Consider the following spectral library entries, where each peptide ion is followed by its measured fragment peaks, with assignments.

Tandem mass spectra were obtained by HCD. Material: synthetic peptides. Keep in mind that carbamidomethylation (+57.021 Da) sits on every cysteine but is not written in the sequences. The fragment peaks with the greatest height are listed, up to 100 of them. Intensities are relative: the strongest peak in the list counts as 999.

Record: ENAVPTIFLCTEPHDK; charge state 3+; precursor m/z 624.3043
(101.071 61)
(102.055 107) "a1"
(104.910 42)
(110.071 160) "immonium H"
(120.081 430) "immonium F"
(127.087 122)
(129.066 47)
(129.102 190) "y1-H2O"
(130.087 119) "y1-NH3"
(136.076 116)
(143.117 126) "AV-CO internal"
(147.112 173) "y1"
(151.779 103)
(155.082 129)
(169.135 61) "VP-CO internal"
(171.076 129)
(171.113 219) "AV internal"
(172.071 104)
(173.093 149)
(173.128 155)
(175.119 123)
(178.196 72)
(181.098 247) "PT-H2O internal"
(183.149 145)
(185.091 114)
(185.164 163)
(189.086 119)
(197.128 124) "VP internal"
(199.107 432) "PT internal"
(201.123 211)
(211.146 106)
(213.646 100)
(215.139 170) "TI internal"
(226.082 336) "b2-H2O"
(233.164 151)
(240.133 151)
(244.092 221) "b2"
(251.147 97)
(252.096 129)
(262.139 123) "y2"
(269.125 277)
(294.181 326) "PTI-H2O internal"
(297.119 724) "b3-H2O"
(312.192 261) "PTI internal"
(315.129 470) "b3"
(351.166 270)
(363.851 94)
(368.193 230)
(396.187 128) "b4-H2O"
(431.263 214)
(433.304 106)
(459.264 128)
(478.251 152)
(494.271 410)
(496.253 667) "y4"
(523.293 113)
(533.657 113)
(552.295 111)
(566.286 108)
(573.777 144) "y9^2+"
(574.770 126)
(593.276 103)
(601.298 195)
(606.183 109)
(668.317 114)
(711.059 126)
(726.350 250) "y6"
(727.341 111)
(729.354 999) "y12^2+"
(731.384 110)
(736.403 106)
(749.424 128)
(757.947 185)
(758.444 260)
(806.472 251)
(816.927 106)
(833.422 99)
(850.449 262)
(884.006 110)
(886.364 761) "y7"
(934.545 170)
(935.526 156)
(987.535 102)
(999.460 691) "y8"
(1006.529 250)
(1146.516 834) "y9"
(1176.690 122)
(1259.606 240) "y10"
(1331.463 102)
(1360.645 166) "y11"
(1513.930 101)
(1601.170 111)
(1795.160 124)
Posterior probability: 99%

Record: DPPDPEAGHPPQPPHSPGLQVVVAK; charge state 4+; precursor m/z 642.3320
(125.071 19)
(147.113 12) "y1"
(167.081 26)
(185.092 378) "a2"
(196.060 22)
(213.087 220) "b2"
(218.150 17) "y2"
(292.129 11) "b3-H2O"
(310.139 26) "b3"
(425.166 38) "b4"
(455.790 48) "y9^2+"
(492.220 17) "PEAGH internal"
(499.308 15) "y10^2+"
(514.577 12)
(536.296 16)
(536.543 17)
(550.982 41) "y16^3+"
(552.916 11) "b16^3+"
(585.061 10)
(589.313 101) "y23^4+"
(589.562 128) "y23^4+ isotope"
(609.073 11)
(609.323 21)
(613.576 145) "y24^4+"
(613.826 184) "y24^4+ isotope"
(616.792 16)
(633.575 50)
(633.825 89)
(634.073 50)
(637.826 16) "prec-H2O^4+"
(638.081 28) "prec-NH3^4+"
(638.325 16)
(639.355 17) "y19^3+"
(646.987 14)
(664.888 44) "y13^2+"
(679.318 14)
(680.331 11)
(704.300 51)
(705.295 13)
(708.712 19)
(709.051 29)
(714.721 404) "y21^3+"
(722.833 30)
(753.063 100) "y22^3+"
(777.446 13) "y15^2+"
(779.413 39)
(785.413 999) "y23^3+"
(801.353 10)
(825.971 155) "y16^2+"
(894.502 10) "y17^2+"
(894.992 11)
(910.571 50) "y9"
(916.376 11) "b9"
(923.004 12) "y18^2+"
(958.521 13) "y19^2+"
(959.038 14)
(969.964 11)
(997.605 11) "y10"
(1019.520 12)
(1026.456 19)
(1071.572 15) "y21^2+"
(1072.081 27) "y21^2+ isotope"
(1105.068 10)
Posterior probability: 99%

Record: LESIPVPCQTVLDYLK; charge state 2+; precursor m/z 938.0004
(115.087 25)
(120.081 35)
(129.102 49) "y1-H2O"
(130.086 39) "y1-NH3"
(136.076 69) "immonium Y"
(147.113 90) "y1"
(169.134 321) "PV-CO internal"
(173.128 174) "SI-CO internal"
(181.062 21)
(183.149 49) "IP-CO internal"
(197.129 148) "PV internal"
(199.071 86) "ES-H2O internal"
(201.124 35) "SI internal"
(211.144 71) "IP internal"
(215.139 357) "a2"
(217.082 39) "ES internal"
(229.119 25) "LD internal"
(230.095 66) "PC-CO internal"
(243.134 840) "b2"
(258.090 222) "PC internal"
(260.197 63) "y2"
(266.149 27)
(275.116 83)
(280.167 29) "SIP-H2O internal"
(284.161 22)
(289.097 30) "CQ internal"
(294.145 50)
(294.182 21) "PVP internal"
(295.140 64)
(298.175 23) "SIP internal"
(310.212 43) "IPV internal"
(312.155 999) "b3-H2O"
(329.183 23) "QTV internal"
(330.166 584) "b3"
(340.187 42)
(358.157 22)
(372.133 22)
(379.236 28)
(384.213 25)
(386.149 378) "PCQ internal"
(392.181 51) "LDY internal"
(395.191 22)
(397.245 112) "SIPV internal"
(409.209 47)
(415.255 49)
(423.259 96) "y3"
(425.240 60) "b4-H2O"
(427.221 29) "ESIP internal"
(429.235 23) "TVLD internal"
(439.254 23)
(443.175 35)
(463.255 21)
(469.186 206)
(487.197 209) "PCQT internal"
(491.252 26) "VLDY internal"
(508.275 28)
(526.288 29)
(538.287 105) "y4"
(540.265 57)
(542.240 38)
(557.289 33)
(558.273 80)
(568.255 175)
(569.247 43)
(582.267 25) "PVPCQ internal"
(586.264 207) "PCQTV internal"
(610.309 23) "y10-NH3^2+"
(618.816 148) "y10^2+"
(651.371 132) "y5"
(655.318 28)
(665.305 23)
(681.338 39)
(682.324 43)
(683.315 34) "PVPCQT internal"
(699.348 125) "PCQTVL internal"
(700.341 28)
(717.316 23)
(750.442 85) "y6"
(764.372 23)
(768.363 31)
(782.384 28)
(796.361 52)
(797.354 28)
(814.376 249)
(815.364 63)
(851.485 106) "y7"
(895.464 31)
(949.438 26)
(959.420 23)
(962.510 57) "y8-NH3"
(977.438 65)
(979.538 47) "y8"
(1010.485 33)
(1090.506 27)
(1139.587 88)
(1140.570 24)
(1173.547 24)
(1218.605 42)
(1236.627 408) "y10"
(1432.747 114) "y12"
Posterior probability: 99%

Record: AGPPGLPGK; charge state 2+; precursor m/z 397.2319
(126.055 15)
(127.087 141) "GP-CO internal"
(129.066 53) "b2"
(129.102 89) "y1-H2O"
(130.086 54) "y1-NH3"
(147.113 108) "y1"
(155.082 184) "GP internal"
(173.092 37)
(186.124 39) "y2-H2O"
(204.134 151) "y2"
(226.119 19) "b3"
(240.170 27)
(252.134 36) "GPP internal"
(268.165 88) "PGL internal"
(269.165 13)
(283.176 86) "y3-H2O"
(284.676 174) "y6^2+"
(301.187 999) "y3"
(309.156 21) "GPPG internal"
(333.203 92) "y7^2+"
(337.223 98)
(365.218 123) "PPGL internal"
(394.245 36)
(414.271 49) "y4"
(422.240 36) "PGLPG internal"
(440.251 22)
(471.292 70) "y5"
(491.298 19)
(519.293 24) "PPGLPG internal"
(537.304 23)
(550.335 20)
(568.345 353) "y6"
(665.398 29) "y7"
Posterior probability: 99%

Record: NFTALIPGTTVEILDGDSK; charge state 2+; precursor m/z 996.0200
(165.986 12)
(191.118 14)
(234.122 14) "a2"
(243.117 24)
(262.118 61) "b2"
(286.177 33) "TAL internal"
(287.284 12)
(330.322 15)
(345.158 47) "b3-H2O"
(363.169 22) "b3"
(382.209 18)
(399.258 72) "TALI internal"
(406.200 14) "y4"
(416.193 100) "b4-H2O"
(417.179 24) "b4-NH3"
(433.244 17) "FTAL internal"
(434.204 90) "b4"
(502.267 31)
(512.248 24)
(519.293 32) "a5"
(521.224 15) "y5"
(529.277 43) "b5-H2O"
(530.263 53) "b5-NH3"
(547.286 223) "b5"
(596.347 35)
(597.349 45)
(609.272 22)
(609.397 17)
(610.403 32)
(611.403 35)
(615.344 24)
(627.639 13)
(632.376 21) "a6"
(634.307 20) "y6"
(642.362 40) "b6-H2O"
(643.348 30) "b6-NH3"
(660.373 83) "b6"
(666.339 26) "y13^2+"
(676.972 13)
(698.373 24)
(722.880 15) "y14^2+"
(747.391 18) "y7"
(792.449 18)
(793.478 37)
(794.484 48)
(795.490 137)
(846.503 15)
(862.356 27)
(863.499 23)
(864.507 35)
(876.427 15) "y8"
(911.091 12)
(926.479 45)
(977.608 23)
(1002.472 14)
(1075.032 14)
(1098.532 29)
(1134.189 16)
(1161.039 14)
(1177.586 14) "y11"
(1180.892 13)
(1198.201 14)
(1217.595 13) "y12-NH3"
(1218.061 15)
(1234.623 25) "y12"
(1313.664 41) "y13-H2O"
(1315.681 13)
(1324.629 14)
(1331.669 999) "y13"
(1444.747 87) "y14"
(1557.834 51) "y15"
(1564.301 13)
(1578.207 13)
(1628.853 30) "y16"
Posterior probability: 99%

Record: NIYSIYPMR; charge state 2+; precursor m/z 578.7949
(115.050 16)
(117.066 76)
(120.081 236)
(127.050 53)
(129.102 67)
(130.087 45)
(136.076 144) "immonium Y"
(139.050 44)
(141.102 62)
(145.061 85)
(147.113 107)
(155.118 122)
(156.077 12)
(157.061 13)
(158.092 11) "y1-NH3"
(175.119 101) "y1"
(177.102 33)
(183.113 137) "SI-H2O internal"
(184.072 75)
(200.139 999) "a2"
(201.105 24) "PM-CO internal"
(201.123 15) "SI internal"
(202.082 28)
(203.103 21)
(205.097 17)
(213.102 20)
(219.113 18)
(221.129 19)
(223.107 18) "YS-CO internal"
(228.134 181) "b2"
(229.099 34) "PM internal"
(231.095 71)
(241.094 31)
(242.186 23)
(246.127 23)
(247.107 25)
(249.124 21)
(249.160 23)
(251.103 32) "YS internal"
(259.104 47)
(260.197 218)
(261.123 18) "YP internal"
(262.119 21)
(263.102 20)
(286.118 19)
(289.133 25) "y2-NH3"
(304.129 18)
(306.146 16)
(321.154 19)
(332.161 17)
(343.139 13)
(343.181 20)
(345.154 16)
(346.177 65) "IYS-H2O internal"
(360.165 55)
(361.151 17)
(363.166 18)
(364.188 27) "IYS internal"
(373.189 12) "b3-H2O"
(374.135 24)
(374.176 12)
(375.224 79)
(378.172 47)
(385.202 10) "y3-H2O"
(386.186 228) "y3-NH3"
(388.159 20)
(391.198 43) "b3"
(392.144 31)
(403.212 162) "y3"
(433.210 11)
(441.226 12)
(460.220 21) "b4-H2O"
(469.735 19)
(474.200 19)
(475.183 15)
(489.207 12)
(492.208 12)
(493.193 71)
(506.245 12)
(522.293 126)
(549.250 59) "y4-NH3"
(566.276 185) "y4"
(570.271 12)
(588.264 13)
(606.277 15)
(633.324 27)
(640.255 12)
(651.335 92)
(679.363 97) "y5"
(734.377 14)
(736.287 12)
(752.383 227)
(766.392 317) "y6"
(899.449 54)
(911.445 30) "y7-H2O"
(912.437 20) "y7-NH3"
(929.456 602) "y7"
(956.472 43)
(1013.493 62)
(1052.524 49)
Posterior probability: 99%